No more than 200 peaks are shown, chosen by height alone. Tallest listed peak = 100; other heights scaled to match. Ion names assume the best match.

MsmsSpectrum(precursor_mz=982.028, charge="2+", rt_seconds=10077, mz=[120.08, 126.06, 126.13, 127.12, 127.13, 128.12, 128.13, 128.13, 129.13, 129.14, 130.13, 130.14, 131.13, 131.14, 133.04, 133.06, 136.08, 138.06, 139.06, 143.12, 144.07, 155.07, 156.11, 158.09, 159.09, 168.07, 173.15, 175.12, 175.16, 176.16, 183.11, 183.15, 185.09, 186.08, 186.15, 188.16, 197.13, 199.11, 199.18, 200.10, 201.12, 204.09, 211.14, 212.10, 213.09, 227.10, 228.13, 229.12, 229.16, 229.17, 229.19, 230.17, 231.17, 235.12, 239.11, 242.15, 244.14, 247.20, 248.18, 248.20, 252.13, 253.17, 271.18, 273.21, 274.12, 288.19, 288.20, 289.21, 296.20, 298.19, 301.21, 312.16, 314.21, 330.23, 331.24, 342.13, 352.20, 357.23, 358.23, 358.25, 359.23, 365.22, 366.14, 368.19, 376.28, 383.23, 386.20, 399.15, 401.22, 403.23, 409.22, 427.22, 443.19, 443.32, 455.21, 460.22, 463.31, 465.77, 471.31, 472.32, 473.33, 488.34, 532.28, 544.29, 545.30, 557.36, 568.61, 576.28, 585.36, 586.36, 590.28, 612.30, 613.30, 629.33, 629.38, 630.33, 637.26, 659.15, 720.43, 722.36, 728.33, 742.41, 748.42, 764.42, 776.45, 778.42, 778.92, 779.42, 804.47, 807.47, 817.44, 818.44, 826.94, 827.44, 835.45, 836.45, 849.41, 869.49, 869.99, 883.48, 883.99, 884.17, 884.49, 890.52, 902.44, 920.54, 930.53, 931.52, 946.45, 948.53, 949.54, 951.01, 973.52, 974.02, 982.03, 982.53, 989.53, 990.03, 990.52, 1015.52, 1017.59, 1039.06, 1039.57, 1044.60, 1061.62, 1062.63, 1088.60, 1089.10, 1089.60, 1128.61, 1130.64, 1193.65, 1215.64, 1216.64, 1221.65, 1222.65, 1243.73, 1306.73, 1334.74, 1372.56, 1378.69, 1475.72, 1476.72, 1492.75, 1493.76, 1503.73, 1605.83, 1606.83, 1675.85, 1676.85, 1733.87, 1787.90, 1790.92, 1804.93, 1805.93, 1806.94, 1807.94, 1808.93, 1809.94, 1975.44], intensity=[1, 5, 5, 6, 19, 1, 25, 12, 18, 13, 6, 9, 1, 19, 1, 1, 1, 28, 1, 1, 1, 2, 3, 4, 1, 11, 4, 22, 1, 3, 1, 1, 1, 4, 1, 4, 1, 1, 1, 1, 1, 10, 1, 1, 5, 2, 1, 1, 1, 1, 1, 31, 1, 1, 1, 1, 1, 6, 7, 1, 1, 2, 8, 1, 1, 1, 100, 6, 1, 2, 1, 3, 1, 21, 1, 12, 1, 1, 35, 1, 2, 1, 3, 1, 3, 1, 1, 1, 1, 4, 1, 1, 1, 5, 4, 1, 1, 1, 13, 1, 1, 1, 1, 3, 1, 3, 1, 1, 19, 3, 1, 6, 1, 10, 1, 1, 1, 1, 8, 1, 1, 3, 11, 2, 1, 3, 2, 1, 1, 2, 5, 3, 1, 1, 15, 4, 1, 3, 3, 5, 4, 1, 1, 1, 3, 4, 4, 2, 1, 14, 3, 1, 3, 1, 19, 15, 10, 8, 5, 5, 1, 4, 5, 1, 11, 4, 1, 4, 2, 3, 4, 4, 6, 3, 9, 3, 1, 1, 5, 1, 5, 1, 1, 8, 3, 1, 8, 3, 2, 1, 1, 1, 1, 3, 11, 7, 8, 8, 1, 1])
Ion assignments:
y2: 288.20
b1: 358.23
intact tag: 230.17
tag reporter: 128.13
y1: 175.12
a1: 330.23
precursor^2: 982.03
tag reporter: 127.13
b3: 585.36
tag reporter: 131.14
tag reporter: 129.13
precursor^2+i: 982.53
b5: 835.45
b6: 948.53
tag reporter: 129.14
b2: 471.31
internal PED: 342.13
tag reporter: 128.13
b7: 1061.62
b4: 748.42
y5: 629.33
tag reporter: 130.14
b8: 1221.65
y12: 1492.75
y13: 1605.83
a4: 720.43
y2-17: 271.18
y2+i: 289.21
y5-17: 612.30
tag reporter: 130.13
tag reporter: 127.12
y10: 1215.64
tag reporter: 126.13
y8: 1015.52
a2: 443.32
b5-18: 817.44
b9: 1334.74
y3: 403.23
b6-18: 930.53
internal LPED: 455.21
a8: 1193.65
b7+i: 1062.63
b5+i: 836.45
a6: 920.54
y1-17: 158.09
precursor-17^2: 973.52
y7: 902.44
a3: 557.36
y6: 742.41
y13+i: 1606.83
y9: 1128.61
b6+i: 949.54
b3+i: 586.36
y10+i: 1216.64
b8+i: 1222.65
b5-18+i: 818.44
y12+i: 1493.76
b1+i: 359.23
internal PE: 227.10
b12: 1675.85
Imm-Y: 136.08
y3-17: 386.20
b2+i: 472.32
internal SLL-18: 296.20
internal LC[+57.0215]: 274.12
internal LP-28: 183.15
precursor-17^2+i: 974.02
b12+i: 1676.85
internal SL: 201.12
b7-17: 1044.60
y12-17: 1475.72
a9: 1306.73
internal LN: 228.13
y5+i: 630.33
intact tag+i: 231.17
internal DI: 229.12
internal LP: 211.14
tag reporter: 131.13
Imm-C(cam): 133.04
y5-17+i: 613.30
internal PE-28: 199.11
y12-17+i: 1476.72
y4: 532.28
internal SL-18: 183.11
tag reporter: 128.12
internal SLL: 314.21
a1+i: 331.24
Best match: [+229.1629]-QLNYSLLC[+57.0215]LPEDIR
Assignment confidence: high, 99%
Modified residues: a TMT 6/10/11-plex tag on the N-terminus and carbamidomethylation on C8; Chemical formula: C84[13C]4H144N21[15N]O26S; Calculated monoisotopic mass: 1962.0447 Da; Source protein: Polyunsaturated fatty acid lipoxygenase ALOX15B (ALOX15B, O15296); Location: 448-461; Species: Homo sapiens; Precursor neutral mass: 1962.041 Da

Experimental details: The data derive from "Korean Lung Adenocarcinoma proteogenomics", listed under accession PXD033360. The material is from Homo sapiens. The sample: material: lung tissue; clinical group: never-smoker lung adenocarcinoma without EGFR or ALK alteration; extract: tryptic peptides, high-pH reversed-phase fraction, global proteome; fraction: 4. The sample was digested using trypsin. Fragmentation by HCD; spectra measured on Q Exactive.